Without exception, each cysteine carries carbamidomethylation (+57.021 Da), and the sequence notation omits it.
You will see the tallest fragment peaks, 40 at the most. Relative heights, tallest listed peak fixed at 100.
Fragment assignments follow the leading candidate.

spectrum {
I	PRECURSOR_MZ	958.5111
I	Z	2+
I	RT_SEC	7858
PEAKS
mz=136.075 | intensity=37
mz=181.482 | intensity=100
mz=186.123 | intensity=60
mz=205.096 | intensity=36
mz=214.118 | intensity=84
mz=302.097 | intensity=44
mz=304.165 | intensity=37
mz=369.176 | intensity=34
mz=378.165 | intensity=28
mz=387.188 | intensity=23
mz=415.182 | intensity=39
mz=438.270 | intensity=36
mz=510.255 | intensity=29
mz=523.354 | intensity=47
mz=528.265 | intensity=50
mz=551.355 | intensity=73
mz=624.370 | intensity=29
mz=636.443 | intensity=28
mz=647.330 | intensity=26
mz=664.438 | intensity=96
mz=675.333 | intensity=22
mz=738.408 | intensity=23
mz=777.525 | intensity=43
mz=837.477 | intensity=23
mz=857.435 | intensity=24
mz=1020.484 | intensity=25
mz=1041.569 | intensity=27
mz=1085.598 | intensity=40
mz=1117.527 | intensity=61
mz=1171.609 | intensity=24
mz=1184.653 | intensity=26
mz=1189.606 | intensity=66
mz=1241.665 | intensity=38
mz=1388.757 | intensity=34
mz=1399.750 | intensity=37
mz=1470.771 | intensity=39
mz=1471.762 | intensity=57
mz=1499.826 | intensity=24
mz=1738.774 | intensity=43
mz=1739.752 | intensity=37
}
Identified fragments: y(1) 205.096; b(3) 302.097; y(2) 304.165; a(4) 387.188; b(4) 415.182; b(5)-H2O 510.255; b(5) 528.265; b(6) 675.333; b(8)-H2O 857.435; y(9) 1041.569; b(11)-H2O 1171.609; b(11) 1189.606; y(12) 1388.757; b(13) 1399.750
Peptide: EGDLLFTVAKDPIVNVW - high
Modified residues: none
Precursor mass error: -0.8 ppm
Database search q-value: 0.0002
Species: Homo sapiens
Observed mass: 1915.008 Da
Cleavage: one end was not made by the enzyme

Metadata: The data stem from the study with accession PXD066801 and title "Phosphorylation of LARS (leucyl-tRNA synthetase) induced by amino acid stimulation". The sample under study is from Homo sapiens. Experimental condition: strain: HEK293T; material: cells; genotype: overexpression of FLAG-tagged LARS; extract: anti-FLAG affinity purification, in-gel digest of LARS band. Digestion was done with trypsin. The instrument in this experiment was Orbitrap Eclipse.